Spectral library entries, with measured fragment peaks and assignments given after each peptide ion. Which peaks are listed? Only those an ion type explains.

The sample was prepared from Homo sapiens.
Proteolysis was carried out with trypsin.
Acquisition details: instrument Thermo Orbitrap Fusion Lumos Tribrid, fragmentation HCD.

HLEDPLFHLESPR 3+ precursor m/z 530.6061
110.071 100 "imm. H", 120.081 67 "imm. F", 183.148 16 "internal-PL-CO", 211.145 11 "internal-PL", 223.155 31 "a2", 251.150 32 "b2", 255.145 13 "y2-NH3", 285.135 10 "internal-FH"
359.205 12 "y3", 362.184 13 "b3-H2O", 369.697 14 "y6^2", 488.246 36 "y4", 495.224 38 "b4", 548.301 16 "y9^2", 592.276 12 "b5", 601.329 59 "y5"
705.363 17 "b6", 738.388 49 "y6", 885.459 27 "y7"
Assignment confidence: near certain, 99%